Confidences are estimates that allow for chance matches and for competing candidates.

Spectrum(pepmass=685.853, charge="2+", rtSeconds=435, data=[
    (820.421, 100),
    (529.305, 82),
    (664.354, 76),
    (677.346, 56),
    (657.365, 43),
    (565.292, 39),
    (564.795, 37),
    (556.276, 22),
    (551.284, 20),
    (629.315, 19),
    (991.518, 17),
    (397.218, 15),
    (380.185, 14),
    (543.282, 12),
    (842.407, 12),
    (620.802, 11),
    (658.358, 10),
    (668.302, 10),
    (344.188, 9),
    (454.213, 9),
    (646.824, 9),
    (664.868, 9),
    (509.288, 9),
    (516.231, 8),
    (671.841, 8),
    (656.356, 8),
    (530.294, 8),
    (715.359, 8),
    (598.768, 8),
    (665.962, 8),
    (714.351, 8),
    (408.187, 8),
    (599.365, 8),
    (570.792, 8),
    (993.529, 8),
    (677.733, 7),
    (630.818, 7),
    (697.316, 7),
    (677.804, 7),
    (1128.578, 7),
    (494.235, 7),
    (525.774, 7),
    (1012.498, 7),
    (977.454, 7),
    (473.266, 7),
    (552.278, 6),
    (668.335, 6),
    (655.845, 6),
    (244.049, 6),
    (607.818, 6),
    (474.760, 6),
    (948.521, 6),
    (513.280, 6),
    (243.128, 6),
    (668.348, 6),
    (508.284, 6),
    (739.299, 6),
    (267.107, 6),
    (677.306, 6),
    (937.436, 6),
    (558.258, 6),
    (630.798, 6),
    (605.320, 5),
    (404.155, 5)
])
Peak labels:
529.305,y5
657.365,y6
820.421,y7
991.518,y8
1128.578,y9
564.795,y9^2+
629.315,y10^2+
243.128,b2
380.185,b3
551.284,b4
714.351,b5
842.407,b6
344.188,y3-NH3
556.276,y9-NH3^2+
620.802,y10-NH3^2+
697.316,b5-NH3
677.346,p-NH3^2+
267.107,int(EH)
565.292,y9^2+ isotope
Peptide matches:
1. LEHK[+43.0058]YQPASVR: good
Calculated monoisotopic mass: 1369.7102 Da; Observed mass: 1369.691 Da

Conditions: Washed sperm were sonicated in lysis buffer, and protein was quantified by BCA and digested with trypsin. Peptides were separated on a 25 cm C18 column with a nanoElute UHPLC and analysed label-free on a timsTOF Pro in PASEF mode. The protease used was trypsin. Analysis was carried out on timsTOF Pro.